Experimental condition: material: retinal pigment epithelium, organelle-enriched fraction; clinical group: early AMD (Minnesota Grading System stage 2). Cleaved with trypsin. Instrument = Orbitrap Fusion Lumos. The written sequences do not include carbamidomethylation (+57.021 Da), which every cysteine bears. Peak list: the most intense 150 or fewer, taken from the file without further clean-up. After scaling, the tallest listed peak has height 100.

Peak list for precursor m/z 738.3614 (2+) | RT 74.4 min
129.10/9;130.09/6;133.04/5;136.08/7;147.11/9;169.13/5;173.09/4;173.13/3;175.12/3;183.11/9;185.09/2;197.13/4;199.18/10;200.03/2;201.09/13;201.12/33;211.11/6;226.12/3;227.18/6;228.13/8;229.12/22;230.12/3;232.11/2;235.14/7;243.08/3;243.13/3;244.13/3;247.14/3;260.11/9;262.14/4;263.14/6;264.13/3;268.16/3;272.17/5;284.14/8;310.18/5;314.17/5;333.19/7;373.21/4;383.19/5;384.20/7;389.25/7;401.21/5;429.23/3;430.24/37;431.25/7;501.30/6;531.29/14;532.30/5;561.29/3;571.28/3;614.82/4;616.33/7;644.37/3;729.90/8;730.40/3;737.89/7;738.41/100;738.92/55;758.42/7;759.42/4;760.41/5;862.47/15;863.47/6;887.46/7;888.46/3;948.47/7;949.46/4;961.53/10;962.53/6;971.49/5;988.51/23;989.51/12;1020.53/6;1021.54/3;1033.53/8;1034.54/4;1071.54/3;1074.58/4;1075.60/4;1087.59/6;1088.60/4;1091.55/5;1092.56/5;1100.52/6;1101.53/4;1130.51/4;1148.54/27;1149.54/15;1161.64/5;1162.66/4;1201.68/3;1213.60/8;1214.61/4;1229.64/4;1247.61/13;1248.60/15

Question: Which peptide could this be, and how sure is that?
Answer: {"EVVCTENLTPWK": "near certain, 99%"}

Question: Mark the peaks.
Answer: 129.10 (y1-H2O), 130.09 (y1-NH3), 133.04 (immonium C(cam)), 147.11 (y1), 201.12 (a2), 211.11 (b2-H2O), 229.12 (b2), 230.12 (b2 isotope), 310.18 (b3-H2O), 333.19 (y2), 430.24 (y3), 431.25 (y3 isotope), 531.29 (y4), 532.30 (y4 isotope), 758.42 (y6), 759.42 (y6 isotope), 887.46 (y7), 888.46 (y7 isotope), 971.49 (y8-NH3), 988.51 (y8), 989.51 (y8 isotope), 1130.51 (y9-H2O), 1148.54 (y9), 1149.54 (y9 isotope), 1247.61 (y10), 1248.60 (y10 isotope)

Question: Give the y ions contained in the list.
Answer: y1, y2, y3, y4, y6, y7, y8, y9 and y10.